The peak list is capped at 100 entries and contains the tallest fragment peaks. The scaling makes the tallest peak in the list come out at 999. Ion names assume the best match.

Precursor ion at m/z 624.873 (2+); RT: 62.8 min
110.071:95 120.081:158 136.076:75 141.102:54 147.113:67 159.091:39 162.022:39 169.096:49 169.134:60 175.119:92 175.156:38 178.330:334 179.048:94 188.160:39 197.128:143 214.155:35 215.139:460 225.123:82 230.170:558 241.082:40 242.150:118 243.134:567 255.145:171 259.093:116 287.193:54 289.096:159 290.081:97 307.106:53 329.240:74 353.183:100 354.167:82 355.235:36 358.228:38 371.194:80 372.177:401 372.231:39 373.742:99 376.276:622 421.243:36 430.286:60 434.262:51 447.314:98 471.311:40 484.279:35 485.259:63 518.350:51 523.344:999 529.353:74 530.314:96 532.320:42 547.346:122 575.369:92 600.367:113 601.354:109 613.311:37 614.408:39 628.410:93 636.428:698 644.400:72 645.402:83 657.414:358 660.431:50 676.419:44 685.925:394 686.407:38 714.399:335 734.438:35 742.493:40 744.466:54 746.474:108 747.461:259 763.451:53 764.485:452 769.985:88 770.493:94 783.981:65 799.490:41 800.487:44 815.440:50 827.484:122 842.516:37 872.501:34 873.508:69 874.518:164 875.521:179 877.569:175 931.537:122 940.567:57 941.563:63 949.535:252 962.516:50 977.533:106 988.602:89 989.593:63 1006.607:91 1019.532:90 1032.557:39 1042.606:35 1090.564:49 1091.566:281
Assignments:
* 376.276 = y1
* 523.344 = y2
* 636.428 = y3
* 764.485 = y4
* 877.569 = y5
* 1006.607 = y6
* 243.134 = b2
* 372.177 = b3
* 485.259 = b4
* 613.311 = b5
* 746.474 = y4-H2O
* 747.461 = y4-NH3
* 988.602 = y6-H2O
* 989.593 = y6-NH3
* 225.123 = b2-H2O
* 354.167 = b3-H2O
* 215.139 = a2
* 353.183 = int(ELQ-H2O)
* 355.235 = int(LQL)
* 371.194 = int(ELQ)
* 484.279 = int(ELQL)
* 120.081 = imm F
* 230.170 = intact tag
Top candidate: LEELQLFK[TMT6plex]
How sure: toss-up
Runners-up: LEELQIFK[TMT6plex] [toss-up]
Leucine and isoleucine cannot be told apart here.
Measured neutral mass: 1247.731 Da

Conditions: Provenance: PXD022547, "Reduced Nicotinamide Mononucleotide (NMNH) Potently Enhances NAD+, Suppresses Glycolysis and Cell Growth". Sample source (organism): Homo sapiens. The sample: material: cultured cells. Protein digestion was performed with trypsin. Data were collected with HCD fragmentation on Orbitrap Fusion Lumos.